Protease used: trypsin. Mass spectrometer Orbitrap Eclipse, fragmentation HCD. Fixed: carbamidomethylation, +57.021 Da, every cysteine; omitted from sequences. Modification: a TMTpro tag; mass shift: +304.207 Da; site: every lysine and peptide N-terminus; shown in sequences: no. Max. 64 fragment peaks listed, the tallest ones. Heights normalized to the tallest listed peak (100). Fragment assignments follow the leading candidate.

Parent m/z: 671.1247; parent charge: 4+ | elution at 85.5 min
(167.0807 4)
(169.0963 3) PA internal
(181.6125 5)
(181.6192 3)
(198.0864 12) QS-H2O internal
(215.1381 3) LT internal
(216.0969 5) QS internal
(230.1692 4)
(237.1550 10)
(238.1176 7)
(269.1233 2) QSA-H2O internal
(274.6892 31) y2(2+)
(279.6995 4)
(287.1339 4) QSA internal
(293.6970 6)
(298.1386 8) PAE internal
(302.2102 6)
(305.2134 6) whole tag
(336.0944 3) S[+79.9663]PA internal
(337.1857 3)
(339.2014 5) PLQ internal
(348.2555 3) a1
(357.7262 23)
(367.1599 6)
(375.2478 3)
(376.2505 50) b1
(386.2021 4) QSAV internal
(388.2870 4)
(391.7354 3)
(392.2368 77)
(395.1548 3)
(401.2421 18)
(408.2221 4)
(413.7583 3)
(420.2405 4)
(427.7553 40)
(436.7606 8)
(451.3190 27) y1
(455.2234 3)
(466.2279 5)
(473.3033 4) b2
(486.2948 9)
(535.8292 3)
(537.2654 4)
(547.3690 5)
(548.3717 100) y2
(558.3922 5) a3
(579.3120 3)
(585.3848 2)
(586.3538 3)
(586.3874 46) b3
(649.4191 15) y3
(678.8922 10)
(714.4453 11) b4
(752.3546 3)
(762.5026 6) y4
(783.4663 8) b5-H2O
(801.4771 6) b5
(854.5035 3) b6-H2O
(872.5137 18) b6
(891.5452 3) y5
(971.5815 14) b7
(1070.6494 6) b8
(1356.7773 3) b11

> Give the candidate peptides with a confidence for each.
APLQSAVVTNAVS[+79.9663]PAELTPK, probability 0.99